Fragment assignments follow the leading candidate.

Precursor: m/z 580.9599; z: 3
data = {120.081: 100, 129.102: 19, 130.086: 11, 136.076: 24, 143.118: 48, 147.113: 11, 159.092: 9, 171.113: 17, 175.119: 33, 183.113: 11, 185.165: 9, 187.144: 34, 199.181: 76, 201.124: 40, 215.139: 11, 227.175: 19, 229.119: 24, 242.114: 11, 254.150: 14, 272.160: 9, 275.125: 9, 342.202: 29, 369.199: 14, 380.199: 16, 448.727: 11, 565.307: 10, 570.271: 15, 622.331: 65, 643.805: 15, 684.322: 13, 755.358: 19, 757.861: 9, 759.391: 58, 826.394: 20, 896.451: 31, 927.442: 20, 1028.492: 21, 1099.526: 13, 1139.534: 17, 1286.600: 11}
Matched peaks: 175.119: y1 +R, 565.307: y4 +YIN, 622.331: y5 +G, 759.391: y6 +H, 380.199: y6++, 896.451: y7 +H, 448.727: y7++, 1139.534: y10 +GAD, 570.271: y10++, 1286.600: y11 +F, 643.805: y11++, 757.861: y13++ +DL, 227.175: b2 +LI, 342.202: b3 +D, 199.181: a2, 201.124: internal ID-CO, 229.119: internal ID, 275.125: internal HH, 120.081: imm(F), 136.076: imm(Y)
Best match: LIDLFGADHHGYINR - high, 90%
Modified residues: none
Molecular formula: C79H117N23O22
Bond coverage: 9 of 14
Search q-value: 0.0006
From protein: Arginine--tRNA ligase (argS, Q932F6)
Protein positions: 333-347
Protein's organism: Staphylococcus aureus
Neutral mass: 1739.858 Da
Peptide ends: one end was not made by the enzyme
Residues the ladder does not order: G6-D8, Y12-N14

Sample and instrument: The sample derives from Staphylococcus aureus. Recorded for this sample: strain: SA191REV (sequence type 239); material: cells; medium: LB. Enzyme used for proteolysis: trypsin. Measured on Q Exactive HF.